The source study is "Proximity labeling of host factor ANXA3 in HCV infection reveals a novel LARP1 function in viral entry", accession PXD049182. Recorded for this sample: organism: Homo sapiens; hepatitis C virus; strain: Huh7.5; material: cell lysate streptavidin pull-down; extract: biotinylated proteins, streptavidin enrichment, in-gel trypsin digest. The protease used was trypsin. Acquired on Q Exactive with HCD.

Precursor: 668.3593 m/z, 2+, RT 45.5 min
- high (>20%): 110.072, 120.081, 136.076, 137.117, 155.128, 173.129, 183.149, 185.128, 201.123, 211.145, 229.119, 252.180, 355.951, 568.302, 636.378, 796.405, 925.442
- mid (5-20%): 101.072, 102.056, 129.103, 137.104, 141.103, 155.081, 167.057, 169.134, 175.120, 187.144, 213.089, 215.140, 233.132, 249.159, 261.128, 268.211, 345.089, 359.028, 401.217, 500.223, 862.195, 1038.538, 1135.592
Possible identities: {"SIPLEC[+57.0215]PLSSPK[+8.0142]": "99%"}
Mods: carbamidomethylation on C6 and a heavy SILAC label on K12; Monoisotopic mass: 1334.6995 Da; Error: +3.4 ppm; Share of listed intensity explained: 47%; Cleavages seen: 7 of 11; Measured neutral mass: 1334.704 Da
Fragment ions: immonium E (102.056), y1-H2O (137.117), y1 (155.128), a2 (173.129), b2 (201.123), y2 (252.180), y10 2+ (568.302), y6 (636.378), y7 (796.405), y8 (925.442), y9 (1038.538), y10 (1135.592)